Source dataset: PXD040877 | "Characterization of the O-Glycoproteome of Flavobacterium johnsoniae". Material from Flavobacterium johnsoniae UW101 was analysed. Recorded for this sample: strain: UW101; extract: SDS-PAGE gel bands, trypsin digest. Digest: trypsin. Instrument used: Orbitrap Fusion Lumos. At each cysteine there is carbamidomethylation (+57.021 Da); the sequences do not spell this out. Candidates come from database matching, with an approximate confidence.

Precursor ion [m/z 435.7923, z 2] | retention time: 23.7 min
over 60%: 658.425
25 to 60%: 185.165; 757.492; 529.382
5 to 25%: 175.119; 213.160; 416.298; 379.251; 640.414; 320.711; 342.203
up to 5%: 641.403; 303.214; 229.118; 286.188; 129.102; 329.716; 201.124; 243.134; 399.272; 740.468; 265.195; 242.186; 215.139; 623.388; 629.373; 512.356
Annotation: 175.12: y1 +R, 303.21: y2 +K, 416.30: y3 +I, 529.38: y4 +L, 265.20: y4++, 658.43: y5 +E, 329.72: y5++, 213.16: b2 +VI, 342.20: b3 +E, 286.19: y2-NH3, 399.27: y3-NH3, 512.36: y4-NH3, 640.41: y5-H2O, 641.40: y5-NH3, 320.71: y5-H2O++, 185.17: a2, 215.14: internal-IE-CO, 242.19: internal-IK, 243.13: internal-IE
Match: VIELIKR (confidence 75%)
Observed mass: 869.570 Da